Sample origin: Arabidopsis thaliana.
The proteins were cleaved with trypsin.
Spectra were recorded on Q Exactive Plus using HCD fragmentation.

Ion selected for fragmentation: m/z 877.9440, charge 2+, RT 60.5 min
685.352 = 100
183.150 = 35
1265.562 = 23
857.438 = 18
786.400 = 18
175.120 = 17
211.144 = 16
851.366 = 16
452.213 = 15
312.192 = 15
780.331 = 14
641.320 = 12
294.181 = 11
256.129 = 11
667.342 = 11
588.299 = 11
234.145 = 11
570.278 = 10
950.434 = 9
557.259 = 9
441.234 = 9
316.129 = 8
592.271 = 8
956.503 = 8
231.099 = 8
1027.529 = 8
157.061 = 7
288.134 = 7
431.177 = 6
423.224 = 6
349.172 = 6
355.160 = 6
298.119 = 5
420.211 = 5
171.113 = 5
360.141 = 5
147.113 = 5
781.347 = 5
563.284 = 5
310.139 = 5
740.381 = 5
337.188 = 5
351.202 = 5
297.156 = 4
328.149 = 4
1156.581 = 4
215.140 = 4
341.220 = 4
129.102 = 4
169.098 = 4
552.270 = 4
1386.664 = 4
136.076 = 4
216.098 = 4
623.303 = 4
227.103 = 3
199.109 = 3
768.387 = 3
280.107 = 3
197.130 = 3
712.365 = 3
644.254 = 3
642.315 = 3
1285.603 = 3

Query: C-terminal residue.
K = lysine.

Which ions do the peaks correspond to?
- y1-18, 129.102
- y1, 147.113
- y2, 234.145
- b3, 256.129
- internal PIT-18, 294.181
- internal PIT, 312.192
- internal PPAA, 337.188
- y3, 349.172
- b4-18, 351.202
- internal PAAD, 355.160
- internal TEE, 360.141
- y4, 420.211
- internal TEEA, 431.177
- internal PITE, 441.234
- internal PPAAD, 452.213
- internal PITEE, 570.278
- y6, 588.299
- y7-18, 667.342
- y7, 685.352
- y8-18, 768.387
- y8, 786.400
- y9, 857.438
- y10, 956.503
- y12, 1156.581
- y14, 1386.664

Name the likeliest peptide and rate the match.
SAPITEEAVATPPAADSK
Confidence in the match: near certain

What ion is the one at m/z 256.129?
The annotation at m/z 256.129 is b3, which stands for the first 3 residues (SAP), charge 1+.

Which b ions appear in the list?
b3.